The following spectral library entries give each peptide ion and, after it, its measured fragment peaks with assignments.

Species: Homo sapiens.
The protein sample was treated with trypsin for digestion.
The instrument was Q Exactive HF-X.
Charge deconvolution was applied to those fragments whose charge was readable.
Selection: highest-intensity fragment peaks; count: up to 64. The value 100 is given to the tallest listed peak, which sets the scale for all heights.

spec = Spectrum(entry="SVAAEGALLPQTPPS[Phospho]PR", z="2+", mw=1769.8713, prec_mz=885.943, ms2=[(201.087, 3, "internal AE"), (240.134, 2, "b3-H2O"), (242.151, 3, "internal VAA"), (258.110, 4, "internal AEG"), (258.146, 11, "b3"), (272.125, 3, "internal AAE"), (272.172, 33, "y2"), (311.171, 4, "b4-H2O"), (329.146, 3, "internal AAEG"), (329.185, 4, "b4"), (341.192, 2, "y3-H3PO4"), (368.192, 2), (371.192, 4, "internal VAAE"), (400.182, 4), (426.198, 2), (438.246, 2, "y4-H3PO4"), (439.170, 2, "y3"), (440.215, 6, "b5-H2O"), (442.225, 2), (469.205, 3), (480.215, 2, "y8^2"), (497.237, 17, "b6-H2O"), (505.291, 2), (513.270, 5), (535.299, 12, "y5-H3PO4"), (536.220, 2, "y4"), (540.284, 2), (550.262, 2), (553.312, 4), (558.291, 3, "a7"), (568.275, 27, "b7-H2O"), (582.295, 5), (586.284, 12, "b7"), (590.297, 2), (610.316, 3), (626.351, 3), (633.275, 29, "y5"), (636.349, 5, "y6-H3PO4"), (654.343, 4), (671.368, 2), (681.359, 16, "b8-H2O"), (699.369, 9, "b8"), (734.327, 4, "y6"), (792.410, 3), (794.440, 3, "b9-H2O"), (812.453, 2, "b9"), (843.451, 2), (844.437, 3), (861.460, 100, "y8-H3PO4"), (879.468, 10), (915.413, 2), (941.428, 4, "y8-H2O"), (942.417, 2, "y8-NH3"), (959.437, 95, "y8"), (974.544, 23, "y9-H3PO4"), (1054.514, 5, "y9-H2O"), (1072.522, 21, "y9"), (1087.632, 14, "y10-H3PO4"), (1158.666, 3, "y11-H3PO4"), (1185.613, 15, "y10"), (1215.686, 13, "y12-H3PO4"), (1256.639, 3, "y11"), (1313.657, 14, "y12"), (1344.738, 4, "y13-H3PO4")])
Probability: 99%